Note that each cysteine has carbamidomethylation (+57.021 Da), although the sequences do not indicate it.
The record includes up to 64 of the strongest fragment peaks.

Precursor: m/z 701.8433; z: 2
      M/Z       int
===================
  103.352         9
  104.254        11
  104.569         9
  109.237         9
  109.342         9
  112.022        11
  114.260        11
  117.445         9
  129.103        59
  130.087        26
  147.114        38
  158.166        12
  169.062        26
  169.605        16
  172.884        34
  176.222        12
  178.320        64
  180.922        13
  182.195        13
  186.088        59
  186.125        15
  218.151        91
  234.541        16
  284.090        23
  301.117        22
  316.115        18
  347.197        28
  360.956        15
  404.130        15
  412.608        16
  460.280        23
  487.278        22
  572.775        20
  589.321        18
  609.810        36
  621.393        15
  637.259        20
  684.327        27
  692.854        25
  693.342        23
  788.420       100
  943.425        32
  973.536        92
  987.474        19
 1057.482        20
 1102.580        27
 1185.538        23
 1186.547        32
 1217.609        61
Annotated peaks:
  147.114 y1
  218.151 y2
  347.197 y3
  460.280 y4
  589.321 y5
  788.420 y7
  973.536 y9
  487.278 y9 2+
  1102.580 y10
  1217.609 y11
  186.088 b2
  301.117 b3
  943.425 b9
  1185.538 b11
  129.103 y1-H2O
  130.087 y1-NH3
  169.062 b2-NH3
  284.090 b3-NH3
  693.342 prec-NH3 2+
  186.125 internal GK
  1186.547 b11 isotope
Candidates:
* GQDEGKAQELEAK | confident, 99%
Matched intensity: 63%; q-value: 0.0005; Protein's organism: Homo sapiens; Precursor neutral mass: 1401.672 Da

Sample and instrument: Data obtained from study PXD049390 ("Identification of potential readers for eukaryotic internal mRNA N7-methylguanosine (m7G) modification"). Sampled organism(s): Homo sapiens. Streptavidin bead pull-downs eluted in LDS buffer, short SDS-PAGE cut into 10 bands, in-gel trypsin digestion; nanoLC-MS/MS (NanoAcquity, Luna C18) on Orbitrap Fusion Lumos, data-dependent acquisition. Sample details: strain: HepG2; material: cell lysate; extract: biotinylated RNA probe streptavidin pull-down; fraction: gel band 06. Protease: trypsin. Instrument of acquisition: Orbitrap Fusion Lumos.